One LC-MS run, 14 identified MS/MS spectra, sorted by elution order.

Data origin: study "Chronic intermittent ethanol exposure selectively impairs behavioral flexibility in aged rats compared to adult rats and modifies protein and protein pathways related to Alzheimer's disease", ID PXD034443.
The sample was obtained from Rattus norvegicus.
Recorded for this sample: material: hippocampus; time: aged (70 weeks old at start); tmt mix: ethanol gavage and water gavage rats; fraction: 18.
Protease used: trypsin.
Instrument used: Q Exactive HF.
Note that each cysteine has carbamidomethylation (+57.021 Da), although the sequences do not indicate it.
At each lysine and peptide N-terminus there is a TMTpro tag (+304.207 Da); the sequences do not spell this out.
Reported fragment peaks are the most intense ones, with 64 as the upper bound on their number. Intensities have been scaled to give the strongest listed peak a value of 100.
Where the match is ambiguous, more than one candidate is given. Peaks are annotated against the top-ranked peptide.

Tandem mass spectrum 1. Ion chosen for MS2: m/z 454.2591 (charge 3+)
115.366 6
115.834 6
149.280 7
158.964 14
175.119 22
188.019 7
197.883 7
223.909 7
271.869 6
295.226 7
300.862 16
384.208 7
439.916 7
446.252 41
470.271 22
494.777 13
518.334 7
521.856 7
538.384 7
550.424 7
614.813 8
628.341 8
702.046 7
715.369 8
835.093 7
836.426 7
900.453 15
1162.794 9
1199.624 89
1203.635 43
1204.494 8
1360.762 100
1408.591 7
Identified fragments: {"175.119": "y1", "470.271": "y4", "628.341": "y6", "715.369": "y7", "900.453": "y9", "518.334": "b2", "446.252": "b6++", "494.777": "b7++", "1360.762": "precursor"}
Suggested sequence: RGQSSAPPTR
Probability correct: 99%

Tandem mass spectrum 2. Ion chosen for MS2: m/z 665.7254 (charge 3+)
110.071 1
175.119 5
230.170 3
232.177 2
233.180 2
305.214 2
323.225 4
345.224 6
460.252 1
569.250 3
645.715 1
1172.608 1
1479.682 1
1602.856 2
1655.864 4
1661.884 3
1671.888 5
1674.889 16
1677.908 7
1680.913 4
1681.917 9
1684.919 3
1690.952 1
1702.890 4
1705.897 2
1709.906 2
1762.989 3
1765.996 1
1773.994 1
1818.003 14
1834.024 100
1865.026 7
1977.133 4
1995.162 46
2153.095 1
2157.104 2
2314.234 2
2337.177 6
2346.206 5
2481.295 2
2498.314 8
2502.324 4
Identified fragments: {"175.119": "y1", "569.250": "y4", "1995.162": "precursor", "305.214": "whole tag"}
Suggested sequence: KKQESFCR
Probability correct: 90%

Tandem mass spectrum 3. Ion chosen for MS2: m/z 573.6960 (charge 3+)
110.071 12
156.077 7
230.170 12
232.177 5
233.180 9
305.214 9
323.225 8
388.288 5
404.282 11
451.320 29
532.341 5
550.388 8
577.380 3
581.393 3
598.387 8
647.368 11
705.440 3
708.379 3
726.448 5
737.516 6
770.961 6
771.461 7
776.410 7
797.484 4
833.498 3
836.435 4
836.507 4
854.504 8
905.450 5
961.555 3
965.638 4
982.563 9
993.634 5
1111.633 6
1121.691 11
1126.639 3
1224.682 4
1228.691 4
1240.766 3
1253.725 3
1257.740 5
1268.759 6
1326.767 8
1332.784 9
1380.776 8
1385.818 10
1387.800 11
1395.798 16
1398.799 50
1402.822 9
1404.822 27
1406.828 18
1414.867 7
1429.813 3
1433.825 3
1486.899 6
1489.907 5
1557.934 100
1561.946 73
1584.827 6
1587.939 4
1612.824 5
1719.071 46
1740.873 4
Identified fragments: {"451.320": "y1", "598.387": "y2", "726.448": "y3", "797.484": "y4", "854.504": "y5", "982.563": "y6", "737.516": "b1", "993.634": "b4", "1121.691": "b5", "1268.759": "b6", "965.638": "a4", "1240.766": "a6", "1719.071": "precursor", "305.214": "whole tag"}
Suggested sequence: KQGAQFK
Probability correct: 90%

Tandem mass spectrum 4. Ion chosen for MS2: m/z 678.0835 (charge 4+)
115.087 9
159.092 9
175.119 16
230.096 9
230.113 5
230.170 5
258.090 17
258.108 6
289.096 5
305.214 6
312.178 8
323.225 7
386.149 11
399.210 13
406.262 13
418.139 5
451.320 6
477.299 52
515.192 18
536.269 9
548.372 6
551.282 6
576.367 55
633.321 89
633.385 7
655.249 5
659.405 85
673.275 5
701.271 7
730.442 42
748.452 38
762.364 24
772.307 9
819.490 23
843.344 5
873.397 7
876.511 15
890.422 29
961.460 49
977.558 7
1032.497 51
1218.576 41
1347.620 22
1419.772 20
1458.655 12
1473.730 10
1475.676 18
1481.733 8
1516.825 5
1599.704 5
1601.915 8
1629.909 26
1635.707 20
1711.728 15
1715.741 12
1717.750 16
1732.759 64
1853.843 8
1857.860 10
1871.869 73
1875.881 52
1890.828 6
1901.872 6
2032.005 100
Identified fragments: {"175.119": "y1", "312.178": "y2", "399.210": "y3", "536.269": "y4", "633.321": "y5", "762.364": "y6", "890.422": "y7", "961.460": "y8", "1032.497": "y9", "1218.576": "y10", "1347.620": "y11", "1475.676": "y12", "1635.707": "y13", "1732.759": "y14", "1890.828": "y16", "406.262": "b1", "477.299": "b2", "576.367": "b3", "748.452": "b5", "819.490": "b6", "876.511": "b7", "977.558": "b8", "873.397": "y7-NH3", "1458.655": "y12-NH3", "1715.741": "y14-NH3", "659.405": "b4-H2O", "730.442": "b5-H2O", "1473.730": "b12-H2O", "548.372": "a3", "230.096": "int. PC-CO", "230.113": "int. AGT", "258.090": "int. PC", "258.108": "int. QE", "289.096": "int. CQ", "386.149": "int. PCQ", "418.139": "int. CQE", "515.192": "int. PCQE", "701.271": "int. PCQEW", "772.307": "int. PCQEWA", "159.092": "imm(W)", "305.214": "whole tag"}
Suggested sequence: TAVTAAGTPCQEWAAQEPHSHR
Probability correct: 99%

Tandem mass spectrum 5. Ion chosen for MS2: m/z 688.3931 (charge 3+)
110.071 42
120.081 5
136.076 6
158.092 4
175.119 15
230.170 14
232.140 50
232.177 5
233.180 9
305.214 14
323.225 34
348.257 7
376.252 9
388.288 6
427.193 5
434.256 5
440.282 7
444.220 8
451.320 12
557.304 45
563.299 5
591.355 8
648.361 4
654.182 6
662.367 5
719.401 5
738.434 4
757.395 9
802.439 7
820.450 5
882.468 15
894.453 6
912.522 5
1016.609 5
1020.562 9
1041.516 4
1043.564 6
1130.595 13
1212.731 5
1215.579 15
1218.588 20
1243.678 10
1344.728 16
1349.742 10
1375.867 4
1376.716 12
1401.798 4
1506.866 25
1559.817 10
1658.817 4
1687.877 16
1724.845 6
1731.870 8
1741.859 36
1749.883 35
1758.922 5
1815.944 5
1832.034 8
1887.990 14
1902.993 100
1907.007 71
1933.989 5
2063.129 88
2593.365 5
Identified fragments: {"175.119": "y1", "232.140": "y2", "444.220": "y4", "557.304": "y5", "882.468": "y8", "1401.798": "y10", "434.256": "b1", "563.299": "b2", "662.367": "b3", "591.355": "b5++", "1506.866": "b8", "1832.034": "b11", "158.092": "y1-NH3", "427.193": "y4-NH3", "305.214": "whole tag"}
Suggested sequence: EEVSKPLDIPDGR
Probability correct: 99%

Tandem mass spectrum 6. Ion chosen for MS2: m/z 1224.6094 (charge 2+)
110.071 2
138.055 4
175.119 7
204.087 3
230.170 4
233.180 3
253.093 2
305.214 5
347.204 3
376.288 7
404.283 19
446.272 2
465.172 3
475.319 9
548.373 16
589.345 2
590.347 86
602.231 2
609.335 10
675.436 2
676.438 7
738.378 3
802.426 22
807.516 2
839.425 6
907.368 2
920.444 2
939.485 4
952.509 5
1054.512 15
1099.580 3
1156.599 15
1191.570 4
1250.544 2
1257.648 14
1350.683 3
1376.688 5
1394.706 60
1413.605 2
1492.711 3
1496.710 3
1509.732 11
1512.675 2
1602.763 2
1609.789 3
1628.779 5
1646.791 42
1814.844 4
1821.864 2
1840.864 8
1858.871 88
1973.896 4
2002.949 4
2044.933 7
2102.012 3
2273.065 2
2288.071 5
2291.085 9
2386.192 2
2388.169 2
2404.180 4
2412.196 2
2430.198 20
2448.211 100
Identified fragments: {"175.119": "y1", "347.204": "y3", "446.272": "y4", "609.335": "y5", "738.378": "y6", "839.425": "y7", "952.509": "y8", "1099.580": "y9", "1156.599": "y10", "1257.648": "y11", "1394.706": "y12", "1509.732": "y13", "1646.791": "y14", "1858.871": "y16", "1973.896": "y17", "2044.933": "y18", "404.283": "b1", "475.319": "b2", "590.347": "b3", "802.426": "b5", "939.485": "b6", "1054.512": "b7", "1191.570": "b8", "1496.710": "b11", "1609.789": "b12", "920.444": "b14++", "2002.949": "b15", "2102.012": "b16", "1376.688": "y12-H2O", "1492.711": "y13-NH3", "1628.779": "y14-H2O", "1840.864": "y16-H2O", "1821.864": "b14-H2O", "376.288": "a1", "2448.211": "precursor", "253.093": "int. DH", "465.172": "int. DPDH", "602.231": "int. PDHDH", "110.071": "imm(H)", "305.214": "whole tag"}
Suggested sequence: VADPDHDHTGFLTEYVATR
Probability correct: 99%

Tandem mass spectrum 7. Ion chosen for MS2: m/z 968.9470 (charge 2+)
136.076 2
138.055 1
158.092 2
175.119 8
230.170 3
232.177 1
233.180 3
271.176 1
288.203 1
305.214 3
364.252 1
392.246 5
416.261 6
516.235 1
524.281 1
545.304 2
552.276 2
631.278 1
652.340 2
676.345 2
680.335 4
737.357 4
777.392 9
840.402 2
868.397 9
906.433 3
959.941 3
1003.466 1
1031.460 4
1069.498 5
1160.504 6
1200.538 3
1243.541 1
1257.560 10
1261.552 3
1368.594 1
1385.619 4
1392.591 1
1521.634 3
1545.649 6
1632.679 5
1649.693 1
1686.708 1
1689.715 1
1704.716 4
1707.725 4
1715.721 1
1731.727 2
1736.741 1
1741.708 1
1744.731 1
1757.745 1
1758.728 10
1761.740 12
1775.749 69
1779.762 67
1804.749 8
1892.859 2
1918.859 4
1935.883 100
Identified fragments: {"175.119": "y1", "288.203": "y2", "416.261": "y3", "545.304": "y4", "676.345": "y5", "777.392": "y6", "906.433": "y7", "1069.498": "y8", "1200.538": "y9", "1257.560": "y10", "1385.619": "y11", "1545.649": "y12", "392.246": "b1", "552.276": "b2", "680.335": "b3", "737.357": "b4", "868.397": "b5", "1031.460": "b6", "1160.504": "b7", "1261.552": "b8", "1392.591": "b9", "1521.634": "b10", "1649.693": "b11", "158.092": "y1-NH3", "271.176": "y2-NH3", "1368.594": "y11-NH3", "1243.541": "b8-H2O", "1632.679": "b11-NH3", "364.252": "a1", "524.281": "a2", "652.340": "a3", "840.402": "a5", "1003.466": "a6", "959.941": "precursor-H2O++", "136.076": "imm(Y)", "305.214": "whole tag"}
Suggested sequence: SCQGMYETMEQLR
Probability correct: 99%

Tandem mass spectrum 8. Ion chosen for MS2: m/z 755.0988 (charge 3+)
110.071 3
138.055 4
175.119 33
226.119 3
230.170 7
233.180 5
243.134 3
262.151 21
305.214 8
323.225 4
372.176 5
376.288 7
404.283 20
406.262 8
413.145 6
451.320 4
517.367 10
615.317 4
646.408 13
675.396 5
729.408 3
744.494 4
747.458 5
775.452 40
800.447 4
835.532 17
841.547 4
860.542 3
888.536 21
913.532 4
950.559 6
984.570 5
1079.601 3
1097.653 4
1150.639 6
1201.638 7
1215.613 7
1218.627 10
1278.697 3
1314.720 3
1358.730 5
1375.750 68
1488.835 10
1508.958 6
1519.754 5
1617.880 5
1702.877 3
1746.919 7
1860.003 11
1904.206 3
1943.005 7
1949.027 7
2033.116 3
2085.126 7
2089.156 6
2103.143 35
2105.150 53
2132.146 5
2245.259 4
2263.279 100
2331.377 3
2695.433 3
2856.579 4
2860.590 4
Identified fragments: {"175.119": "y1", "835.532": "y4", "950.559": "y5", "1079.601": "y6", "1150.639": "y7", "1278.697": "y8", "1375.750": "y9", "1488.835": "y10", "1617.880": "y11", "1746.919": "y12", "1860.003": "y13", "404.283": "b1", "517.367": "b2", "646.408": "b3", "775.452": "b4", "888.536": "b5", "2089.156": "b13", "1358.730": "y9-NH3", "376.288": "a1", "747.458": "a4", "860.542": "a5", "2263.279": "precursor", "226.119": "int. PQ", "243.134": "int. IE", "372.176": "int. IEE", "305.214": "whole tag"}
Suggested sequence: VIEEIPQAEDKLDR
Probability correct: 99%

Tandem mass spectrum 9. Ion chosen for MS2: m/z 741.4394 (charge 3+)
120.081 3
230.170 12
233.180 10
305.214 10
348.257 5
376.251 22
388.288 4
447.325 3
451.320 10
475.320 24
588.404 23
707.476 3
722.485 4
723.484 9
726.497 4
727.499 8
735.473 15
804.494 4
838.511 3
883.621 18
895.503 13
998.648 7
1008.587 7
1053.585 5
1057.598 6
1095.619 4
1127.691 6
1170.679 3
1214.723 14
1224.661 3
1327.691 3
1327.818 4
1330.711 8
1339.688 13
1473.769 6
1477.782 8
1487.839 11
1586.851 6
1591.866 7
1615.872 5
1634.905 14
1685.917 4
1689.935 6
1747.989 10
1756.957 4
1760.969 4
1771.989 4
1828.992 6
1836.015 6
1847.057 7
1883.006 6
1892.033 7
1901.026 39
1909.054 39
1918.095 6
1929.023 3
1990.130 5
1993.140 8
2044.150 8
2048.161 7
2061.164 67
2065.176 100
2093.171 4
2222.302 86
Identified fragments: {"451.320": "y1", "883.621": "y2", "998.648": "y3", "1127.691": "y4", "1214.723": "y5", "1327.818": "y6", "1487.839": "y7", "1634.905": "y8", "1747.989": "y9", "1847.057": "y10", "376.251": "b1", "475.320": "b2", "588.404": "b3", "735.473": "b4", "895.503": "b5", "1008.587": "b6", "1095.619": "b7", "1224.661": "b8", "1339.688": "b9", "1771.989": "b10", "348.257": "a1", "447.325": "a2", "707.476": "a4", "2222.302": "precursor", "120.081": "imm(F)", "305.214": "whole tag"}
Suggested sequence: AVLFCLSEDKK
Probability correct: 99%

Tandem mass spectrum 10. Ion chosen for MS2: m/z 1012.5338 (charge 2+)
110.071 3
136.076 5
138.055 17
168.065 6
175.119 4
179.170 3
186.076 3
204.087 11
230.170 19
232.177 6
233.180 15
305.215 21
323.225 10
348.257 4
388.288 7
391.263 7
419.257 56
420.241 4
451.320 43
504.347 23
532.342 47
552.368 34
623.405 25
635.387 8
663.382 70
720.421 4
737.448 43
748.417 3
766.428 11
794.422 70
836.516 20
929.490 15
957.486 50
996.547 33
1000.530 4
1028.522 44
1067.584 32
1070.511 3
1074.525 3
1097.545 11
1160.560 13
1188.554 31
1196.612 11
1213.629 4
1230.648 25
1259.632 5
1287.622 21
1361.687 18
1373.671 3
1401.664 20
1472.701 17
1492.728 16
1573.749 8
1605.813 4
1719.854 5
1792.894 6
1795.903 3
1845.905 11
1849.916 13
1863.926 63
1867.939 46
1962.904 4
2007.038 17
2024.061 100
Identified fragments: {"451.320": "y1", "552.368": "y2", "623.405": "y3", "737.448": "y4", "836.516": "y5", "996.547": "y6", "1067.584": "y7", "1230.648": "y8", "1361.687": "y9", "1492.728": "y10", "1605.813": "y11", "419.257": "b1", "532.342": "b2", "663.382": "b3", "794.422": "b4", "957.486": "b5", "1028.522": "b6", "1188.554": "b7", "1287.622": "b8", "1401.664": "b9", "1472.701": "b10", "1573.749": "b11", "720.421": "y4-NH3", "1213.629": "y8-NH3", "391.263": "a1", "504.347": "a2", "635.387": "a3", "766.428": "a4", "929.490": "a5", "1000.530": "a6", "1160.560": "a7", "1259.632": "a8", "1373.671": "a9", "2024.061": "precursor", "136.076": "imm(Y)", "305.215": "whole tag"}
Suggested sequence: NIMMYACVNATK
Probability correct: 99%

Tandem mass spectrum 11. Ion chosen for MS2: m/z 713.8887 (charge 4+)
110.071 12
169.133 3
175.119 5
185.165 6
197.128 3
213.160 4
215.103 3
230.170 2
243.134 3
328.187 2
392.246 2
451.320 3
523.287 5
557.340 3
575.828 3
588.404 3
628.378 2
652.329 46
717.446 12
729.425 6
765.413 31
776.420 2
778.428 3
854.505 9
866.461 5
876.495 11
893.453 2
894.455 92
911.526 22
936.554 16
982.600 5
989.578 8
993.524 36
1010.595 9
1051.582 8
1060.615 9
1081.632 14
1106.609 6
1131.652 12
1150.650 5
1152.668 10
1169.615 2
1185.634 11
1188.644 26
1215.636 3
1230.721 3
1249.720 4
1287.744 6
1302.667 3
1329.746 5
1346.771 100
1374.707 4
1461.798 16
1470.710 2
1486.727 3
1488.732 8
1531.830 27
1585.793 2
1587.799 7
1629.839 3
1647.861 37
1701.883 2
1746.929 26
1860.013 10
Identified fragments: {"175.119": "y1", "936.554": "y5", "1051.582": "y6", "1150.650": "y7", "575.828": "y7++", "1249.720": "y8", "1346.771": "y9", "1461.798": "y10", "1647.861": "y12", "1746.929": "y13", "1860.013": "y14", "392.246": "b1", "523.287": "b2", "652.329": "b3", "765.413": "b4", "894.455": "b5", "993.524": "b6", "1106.609": "b7", "1329.746": "y9-NH3", "1629.839": "y12-H2O", "866.461": "a5", "169.133": "int. PV-CO", "185.165": "int. VL-CO", "197.128": "int. PV", "213.160": "int. VL", "215.103": "int. VD", "243.134": "int. EI", "328.187": "int. LVD"}
Suggested sequence: SMEIEVLVDADPVVDNSQKR
Probability correct: 99%

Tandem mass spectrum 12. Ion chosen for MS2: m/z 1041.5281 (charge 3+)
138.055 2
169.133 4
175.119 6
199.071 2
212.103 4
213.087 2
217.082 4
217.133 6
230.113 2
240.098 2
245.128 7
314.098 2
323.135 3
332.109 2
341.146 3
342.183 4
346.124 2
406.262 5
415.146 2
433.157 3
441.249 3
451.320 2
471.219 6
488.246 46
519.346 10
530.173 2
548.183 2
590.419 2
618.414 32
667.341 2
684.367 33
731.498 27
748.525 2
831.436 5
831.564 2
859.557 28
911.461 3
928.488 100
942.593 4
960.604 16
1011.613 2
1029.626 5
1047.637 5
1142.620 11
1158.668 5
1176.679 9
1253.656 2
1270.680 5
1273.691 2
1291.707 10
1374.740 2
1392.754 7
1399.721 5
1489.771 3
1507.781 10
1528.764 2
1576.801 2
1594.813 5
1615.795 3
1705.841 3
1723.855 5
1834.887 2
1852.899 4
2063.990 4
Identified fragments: {"175.119": "y1", "488.246": "y4", "684.367": "y6", "831.436": "y7", "928.488": "y8", "1142.620": "y10", "1270.680": "y11", "1399.721": "y12", "1528.764": "y13", "1615.795": "y14", "406.262": "b1", "519.346": "b2", "618.414": "b3", "731.498": "b4", "859.557": "b5", "960.604": "b6", "1047.637": "b7", "1176.679": "b8", "1291.707": "b9", "1392.754": "b10", "1507.781": "b11", "1594.813": "b12", "1723.855": "b13", "1852.899": "b14", "471.219": "y4-NH3", "667.341": "y6-NH3", "911.461": "y8-NH3", "1253.656": "y11-NH3", "942.593": "b6-H2O", "1029.626": "b7-H2O", "1158.668": "b8-H2O", "1273.691": "b9-H2O", "1374.740": "b10-H2O", "1489.771": "b11-H2O", "1576.801": "b12-H2O", "1705.841": "b13-H2O", "1834.887": "b14-H2O", "2063.990": "b16-H2O", "590.419": "a3", "831.564": "a5", "199.071": "int. SE-H2O", "212.103": "int. QT-H2O", "217.082": "int. SE", "217.133": "int. PF-CO", "230.113": "int. QT", "245.128": "int. PF", "314.098": "int. SED-H2O", "332.109": "int. SED", "342.183": "int. PFP", "346.124": "int. EDT", "433.157": "int. TSED", "441.249": "int. PFPV"}
Suggested sequence: TLVLQTSEDTDSEEQTLPFPVPSER
Probability correct: 99%

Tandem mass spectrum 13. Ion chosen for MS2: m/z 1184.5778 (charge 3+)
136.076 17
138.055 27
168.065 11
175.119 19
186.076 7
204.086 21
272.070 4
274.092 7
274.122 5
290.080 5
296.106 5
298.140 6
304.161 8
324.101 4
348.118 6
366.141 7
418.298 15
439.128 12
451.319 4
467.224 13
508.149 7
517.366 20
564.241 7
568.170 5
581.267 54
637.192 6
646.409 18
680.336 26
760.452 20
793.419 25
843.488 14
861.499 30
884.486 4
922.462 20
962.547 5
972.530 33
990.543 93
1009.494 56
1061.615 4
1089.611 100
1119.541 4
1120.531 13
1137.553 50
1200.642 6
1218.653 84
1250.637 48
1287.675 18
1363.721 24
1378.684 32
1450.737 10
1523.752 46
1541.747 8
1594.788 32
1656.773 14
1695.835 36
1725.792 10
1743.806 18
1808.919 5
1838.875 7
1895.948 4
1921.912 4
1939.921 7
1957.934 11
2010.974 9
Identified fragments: {"175.119": "y1", "304.161": "y2", "467.224": "y3", "581.267": "y4", "680.336": "y5", "793.419": "y6", "922.462": "y7", "1009.494": "y8", "1137.553": "y9", "1250.637": "y10", "1363.721": "y11", "1523.752": "y12", "1594.788": "y13", "1695.835": "y14", "1808.919": "y15", "1895.948": "y16", "2010.974": "y17", "418.298": "b1", "517.366": "b2", "646.409": "b3", "760.452": "b4", "861.499": "b5", "990.543": "b6", "1089.611": "b7", "1218.653": "b8", "1378.684": "b9", "1541.747": "b10", "1656.773": "b11", "1743.806": "b12", "1957.934": "b14", "564.241": "y4-NH3", "1119.541": "y9-H2O", "1120.531": "y9-NH3", "843.488": "b5-H2O", "972.530": "b6-H2O", "1200.642": "b8-H2O", "1725.792": "b12-H2O", "1838.875": "b13-H2O", "1939.921": "b14-H2O", "962.547": "a6", "1061.615": "a7", "272.070": "int. EC-H2O", "274.122": "int. CL", "290.080": "int. EC", "296.106": "int. CY-CO", "324.101": "int. CY", "439.128": "int. CYD", "568.170": "int. ECYD", "136.076": "imm(Y)"}
Suggested sequence: LVENTEVECYDSLTACLLQSELVNYER
Probability correct: 99%

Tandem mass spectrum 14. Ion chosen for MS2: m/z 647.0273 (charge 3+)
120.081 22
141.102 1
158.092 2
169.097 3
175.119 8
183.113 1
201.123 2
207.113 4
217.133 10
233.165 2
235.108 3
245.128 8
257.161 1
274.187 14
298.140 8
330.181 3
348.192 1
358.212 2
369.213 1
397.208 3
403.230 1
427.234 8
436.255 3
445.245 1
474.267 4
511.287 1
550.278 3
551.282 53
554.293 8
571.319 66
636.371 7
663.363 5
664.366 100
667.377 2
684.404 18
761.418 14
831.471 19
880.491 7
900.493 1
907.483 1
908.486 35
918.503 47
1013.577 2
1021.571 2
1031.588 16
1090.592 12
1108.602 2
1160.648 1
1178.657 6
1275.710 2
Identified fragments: {"175.119": "y1", "274.187": "y2", "403.230": "y3", "474.267": "y4", "571.319": "y5", "684.404": "y6", "831.471": "y7", "918.503": "y8", "1031.588": "y9", "1178.657": "y10", "1275.710": "y11", "436.255": "b1", "551.282": "b2", "664.366": "b3", "761.418": "b4", "908.486": "b5", "1021.571": "b6", "1108.602": "b7", "158.092": "y1-NH3", "257.161": "y2-NH3", "554.293": "y5-NH3", "667.377": "y6-NH3", "900.493": "y8-H2O", "1013.577": "y9-H2O", "1160.648": "y10-H2O", "1090.592": "b7-H2O", "636.371": "a3", "880.491": "a5", "141.102": "int. PA-CO", "169.097": "int. PA", "183.113": "int. LS-H2O", "201.123": "int. LS", "207.113": "int. SF-CO", "217.133": "int. PF-CO", "235.108": "int. SF", "245.128": "int. PF", "298.140": "int. PAE", "330.181": "int. FLS-H2O", "348.192": "int. FLS", "358.212": "int. IPF", "397.208": "int. PAEV", "445.245": "int. PFLS", "120.081": "imm(F)"}
Suggested sequence: MDIPFLSFLPAEVR
Probability correct: 99%